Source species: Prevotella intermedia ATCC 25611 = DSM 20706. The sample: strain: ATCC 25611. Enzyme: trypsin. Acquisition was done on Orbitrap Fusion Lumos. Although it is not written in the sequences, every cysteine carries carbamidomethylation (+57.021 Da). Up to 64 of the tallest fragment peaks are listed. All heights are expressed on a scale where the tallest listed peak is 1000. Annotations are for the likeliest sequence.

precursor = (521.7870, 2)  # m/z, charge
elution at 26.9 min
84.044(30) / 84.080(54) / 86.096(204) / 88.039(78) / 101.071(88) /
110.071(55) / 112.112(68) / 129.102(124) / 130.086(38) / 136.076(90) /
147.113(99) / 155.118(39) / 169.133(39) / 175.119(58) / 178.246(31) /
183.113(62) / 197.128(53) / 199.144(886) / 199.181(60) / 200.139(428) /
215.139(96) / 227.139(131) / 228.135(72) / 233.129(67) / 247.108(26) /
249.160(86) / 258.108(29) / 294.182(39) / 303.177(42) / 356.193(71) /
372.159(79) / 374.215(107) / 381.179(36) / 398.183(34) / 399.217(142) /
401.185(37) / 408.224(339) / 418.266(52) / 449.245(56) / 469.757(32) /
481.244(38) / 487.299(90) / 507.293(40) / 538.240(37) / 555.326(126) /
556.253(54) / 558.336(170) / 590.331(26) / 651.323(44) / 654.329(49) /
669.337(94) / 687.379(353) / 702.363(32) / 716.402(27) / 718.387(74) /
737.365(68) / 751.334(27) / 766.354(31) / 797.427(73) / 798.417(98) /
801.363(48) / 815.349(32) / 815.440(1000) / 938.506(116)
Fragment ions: 84.04 = immonium E-H2O, 86.10 = immonium L/I, 101.07 = immonium Q, 175.12 = y1, 200.14 = a2, 228.14 = b2, 258.11 = int QE, 303.18 = y2, 356.19 = b3, 374.22 = y3, 399.22 = y7-H2O 2+, 408.22 = y7 2+, 487.30 = y4, 558.34 = y5, 687.38 = y6, 797.43 = y7-H2O, 798.42 = y7-NH3, 815.44 = y7
Matches:
* NLQEALAQR	0.99
Modified residues: none; Calculated monoisotopic mass: 1041.5567 Da; Precursor error: +2.6 ppm; Matched intensity: 49%; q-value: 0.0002; Observed mass: 1041.559 Da; Stretches of unproven order: N1-L2